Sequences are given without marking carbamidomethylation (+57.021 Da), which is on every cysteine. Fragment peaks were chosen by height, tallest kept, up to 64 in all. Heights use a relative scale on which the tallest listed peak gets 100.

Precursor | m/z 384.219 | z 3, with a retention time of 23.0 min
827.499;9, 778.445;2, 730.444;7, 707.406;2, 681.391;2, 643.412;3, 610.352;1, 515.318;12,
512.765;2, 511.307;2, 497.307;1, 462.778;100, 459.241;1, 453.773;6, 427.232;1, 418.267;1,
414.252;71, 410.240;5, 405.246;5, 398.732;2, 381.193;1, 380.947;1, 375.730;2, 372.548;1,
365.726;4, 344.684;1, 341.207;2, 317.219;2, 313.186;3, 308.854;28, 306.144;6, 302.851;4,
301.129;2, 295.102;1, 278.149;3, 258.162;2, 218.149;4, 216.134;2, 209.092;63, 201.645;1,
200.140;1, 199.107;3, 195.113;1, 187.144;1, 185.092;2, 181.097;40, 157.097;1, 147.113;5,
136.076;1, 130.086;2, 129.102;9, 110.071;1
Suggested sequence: EPPPSKPTVAK - 99%
Matched intensity: 83%
Cleavages seen: 10 of 10
Protein: bMERB domain-containing protein 1 (BMERB1, Q96MC5)
Location: 176-186
Taxon: Homo sapiens
Neutral mass: 1149.635 Da
Peaks accounted for: {"y1-H2O": 129.10, "y1-NH3": 130.09, "y1": 147.11, "int. PS-CO": 157.10, "int. PS": 185.09, "int. PP": 195.11, "a2": 199.11, "y2-H2O": 200.14, "b2-H2O": 209.09, "int. SK": 216.13, "y2": 218.15, "y5^2": 258.16, "b3-H2O": 306.14, "y9^3": 308.85, "int. PSK": 313.19, "y3": 317.22, "y10^3": 341.21, "y7^2": 365.73, "y8-H2O^2": 405.25, "int. PPSK": 410.24, "y8^2": 414.25, "y4": 418.27, "y9-H2O^2": 453.77, "y9^2": 462.78, "y5-H2O": 497.31, "y10^2": 511.31, "y5": 515.32, "int. PSKPTV": 610.35, "y6": 643.41, "y7": 730.44, "y8": 827.50}

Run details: Species: Homo sapiens. Peptides were fragmented with HCD.